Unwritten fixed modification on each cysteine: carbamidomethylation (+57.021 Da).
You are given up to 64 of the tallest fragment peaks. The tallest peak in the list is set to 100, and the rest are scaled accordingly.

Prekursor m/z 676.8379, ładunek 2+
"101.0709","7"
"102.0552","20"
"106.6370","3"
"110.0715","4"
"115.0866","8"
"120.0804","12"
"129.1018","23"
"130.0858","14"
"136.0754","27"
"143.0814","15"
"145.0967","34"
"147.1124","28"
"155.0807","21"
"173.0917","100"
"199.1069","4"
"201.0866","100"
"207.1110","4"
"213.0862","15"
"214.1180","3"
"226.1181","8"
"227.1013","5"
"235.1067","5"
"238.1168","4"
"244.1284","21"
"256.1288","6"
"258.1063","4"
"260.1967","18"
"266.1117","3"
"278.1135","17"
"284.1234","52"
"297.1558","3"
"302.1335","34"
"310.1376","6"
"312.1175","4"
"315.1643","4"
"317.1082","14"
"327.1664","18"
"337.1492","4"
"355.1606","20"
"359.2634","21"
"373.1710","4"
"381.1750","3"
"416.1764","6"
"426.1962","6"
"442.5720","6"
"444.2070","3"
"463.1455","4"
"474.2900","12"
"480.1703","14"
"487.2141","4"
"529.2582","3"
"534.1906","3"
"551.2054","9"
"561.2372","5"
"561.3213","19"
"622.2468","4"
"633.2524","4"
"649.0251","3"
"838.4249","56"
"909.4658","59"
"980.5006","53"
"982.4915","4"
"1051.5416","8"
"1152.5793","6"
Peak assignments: 147.1124 is y1, 260.1967 is y2, 359.2634 is y3, 474.2900 is y4, 561.3213 is y5, 838.4249 is y7, 909.4658 is y8, 980.5006 is y9, 1051.5416 is y10, 1152.5793 is y11, 201.0866 is b2, 302.1335 is b3, 373.1710 is b4, 444.2070 is b5, 129.1018 is y1-H2O, 130.0858 is y1-NH3, 284.1234 is b3-H2O, 355.1606 is b4-H2O, 426.1962 is b5-H2O, 173.0917 is a2, 115.0866 is internal AA-CO, 143.0814 is internal AA, 207.1110 is internal AY-CO, 214.1180 is internal AAA, 226.1181 is internal TAA-H2O, 235.1067 is internal AY, 244.1284 is internal TAA, 278.1135 is internal YN, 315.1643 is internal TAAA, 317.1082 is internal NSD, 416.1764 is internal NSDV, 480.1703 is internal YNSD, 102.0552 is immonium E, 136.0754 is immonium Y
First choice: AETAAAYNSDVLK
Confidence: almost certain
Also possible: none in contention
Modifications: none
Error: -0.5 ppm
Bond coverage: 10 of 12
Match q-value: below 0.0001
Protein match: V-type proton ATPase subunit E (HMPREF9195_00221, A0AA87NSX1)
Precursor neutral mass: 1351.661 Da
Order not shown by the fragments: A1-E2, Y7-N8

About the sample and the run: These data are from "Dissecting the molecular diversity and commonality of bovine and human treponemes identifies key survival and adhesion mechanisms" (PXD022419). Recorded for this sample: material: cell pellet. Peptides were generated by digestion with trypsin. What were the spectra measured on? Q Exactive.